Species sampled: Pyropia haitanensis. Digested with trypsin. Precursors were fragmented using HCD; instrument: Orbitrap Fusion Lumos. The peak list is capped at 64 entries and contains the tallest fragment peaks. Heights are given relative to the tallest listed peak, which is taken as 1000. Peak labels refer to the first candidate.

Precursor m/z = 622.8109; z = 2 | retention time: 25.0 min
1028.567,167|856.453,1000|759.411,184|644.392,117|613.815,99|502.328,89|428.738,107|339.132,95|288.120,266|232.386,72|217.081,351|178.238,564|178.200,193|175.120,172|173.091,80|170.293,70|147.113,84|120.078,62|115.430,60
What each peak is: 173.091: AT internal, 175.120: y1, 217.081: b2, 288.120: b3, 428.738: y8²⁺, 613.815: prec-H2O²⁺, 759.411: y7, 856.453: y8
Sequence: TDATPDADGLIR
Reliability: highly likely, 90%
Modified residues: none | Elemental formula: C51H85N15O21 | Calculated monoisotopic mass: 1243.6044 Da | Precursor mass error: +2.2 ppm | Explained intensity: 59% | Bonds covered: 5 of 11 | Measured neutral mass: 1243.607 Da | Stretches of unproven order: T1-D2, D6-I11